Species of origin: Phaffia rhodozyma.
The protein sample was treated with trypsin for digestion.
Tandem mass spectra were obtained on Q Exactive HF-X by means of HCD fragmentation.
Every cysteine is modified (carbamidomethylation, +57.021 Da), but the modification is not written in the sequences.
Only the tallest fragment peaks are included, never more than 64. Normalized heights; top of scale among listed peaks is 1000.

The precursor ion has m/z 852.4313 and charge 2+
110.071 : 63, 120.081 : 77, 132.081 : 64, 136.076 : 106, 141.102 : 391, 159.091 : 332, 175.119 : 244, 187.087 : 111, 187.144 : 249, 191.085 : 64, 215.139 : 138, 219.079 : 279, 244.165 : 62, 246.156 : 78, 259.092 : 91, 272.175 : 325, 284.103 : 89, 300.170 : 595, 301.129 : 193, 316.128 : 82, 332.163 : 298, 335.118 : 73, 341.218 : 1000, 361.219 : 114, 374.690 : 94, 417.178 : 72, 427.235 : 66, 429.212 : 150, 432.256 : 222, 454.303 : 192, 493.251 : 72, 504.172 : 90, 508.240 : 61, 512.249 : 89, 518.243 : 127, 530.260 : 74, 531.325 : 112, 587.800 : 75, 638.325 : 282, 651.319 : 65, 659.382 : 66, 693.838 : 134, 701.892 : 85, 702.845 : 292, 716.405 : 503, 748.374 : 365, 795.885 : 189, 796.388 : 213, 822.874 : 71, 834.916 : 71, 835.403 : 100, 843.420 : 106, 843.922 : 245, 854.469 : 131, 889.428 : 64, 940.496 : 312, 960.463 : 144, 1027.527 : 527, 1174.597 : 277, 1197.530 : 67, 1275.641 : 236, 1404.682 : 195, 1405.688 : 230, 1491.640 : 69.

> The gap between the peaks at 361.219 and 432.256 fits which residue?
Subtraction gives 71.037, which matches the residue mass of alanine (A) (71.037).

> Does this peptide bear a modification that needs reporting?
No, nothing to report.

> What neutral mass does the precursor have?
1702.848 Da, i.e. (m/z − 1.00728) × 2.

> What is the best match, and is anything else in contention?
LWETFSSHGQVASVR
Match confidence: confident, 99%

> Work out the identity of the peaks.
110.071,imm H
120.081,imm F
159.091,imm W
175.119,y1
272.175,a2
300.170,b2
316.128,int(WE)
361.219,y3
417.178,int(WET)
427.235,y8(2+)
429.212,b3
432.256,y4
512.249,b4-H2O
530.260,b4
531.325,y5
587.800,y11(2+)
638.325,y12(2+)
659.382,y6
693.838,y13-H2O(2+)
702.845,y13(2+)
716.405,y7
795.885,y14(2+)
796.388,y14(2+)+i
843.420,precursor-H2O(2+)
940.496,y9
1027.527,y10
1174.597,y11
1275.641,y12
1404.682,y13
1405.688,y13+i

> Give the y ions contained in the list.
y1, y3, y4, y5, y6, y7, y8, y9, y10, y11, y12, y13 and y14.

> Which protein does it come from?
Nuclear localization sequence binding protein (A0A0F7SUG4), residues 335 to 349.

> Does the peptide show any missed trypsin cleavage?
No site was missed.

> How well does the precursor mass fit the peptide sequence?
By calculation the m/z is 852.4286, which means an error of +3.1 ppm.